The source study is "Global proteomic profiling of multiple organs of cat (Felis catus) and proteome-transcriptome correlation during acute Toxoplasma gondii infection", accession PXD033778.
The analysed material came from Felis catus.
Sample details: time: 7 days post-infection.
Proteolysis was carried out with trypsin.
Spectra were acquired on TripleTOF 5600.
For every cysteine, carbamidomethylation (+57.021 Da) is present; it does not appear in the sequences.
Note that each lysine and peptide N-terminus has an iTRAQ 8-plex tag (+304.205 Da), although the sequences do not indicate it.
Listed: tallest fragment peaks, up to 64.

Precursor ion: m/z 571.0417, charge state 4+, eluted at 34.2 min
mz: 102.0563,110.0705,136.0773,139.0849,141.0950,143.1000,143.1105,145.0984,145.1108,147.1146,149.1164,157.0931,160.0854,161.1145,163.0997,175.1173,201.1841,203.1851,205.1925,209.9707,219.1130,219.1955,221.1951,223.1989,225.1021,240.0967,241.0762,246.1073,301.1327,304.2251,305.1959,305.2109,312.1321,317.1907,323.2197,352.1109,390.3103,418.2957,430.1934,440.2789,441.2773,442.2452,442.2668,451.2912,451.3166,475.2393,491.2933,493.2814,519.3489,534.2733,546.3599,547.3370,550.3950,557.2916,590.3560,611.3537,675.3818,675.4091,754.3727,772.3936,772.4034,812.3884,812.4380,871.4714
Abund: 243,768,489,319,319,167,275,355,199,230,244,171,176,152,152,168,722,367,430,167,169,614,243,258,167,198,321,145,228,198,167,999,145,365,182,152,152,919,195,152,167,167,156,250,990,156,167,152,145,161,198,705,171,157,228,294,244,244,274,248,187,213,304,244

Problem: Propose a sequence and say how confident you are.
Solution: LEQEAFFYHSNCK, high, 98%

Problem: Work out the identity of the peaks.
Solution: 451.3166 y1, 611.3537 y2, 812.4380 y4, 475.2393 y5 2+, 418.2957 b1, 547.3370 b2, 675.4091 b3, 519.3489 a2, 102.0563 imm E, 110.0705 imm H, 136.0773 imm Y, 305.2109 whole tag

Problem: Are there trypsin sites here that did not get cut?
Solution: Count: 0.

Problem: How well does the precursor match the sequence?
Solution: -3.6 ppm, based on a calculated m/z of 571.0437.

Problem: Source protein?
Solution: Thymocyte nuclear protein 1 (THYN1, A0ABI7XBA0), residues 111 to 123.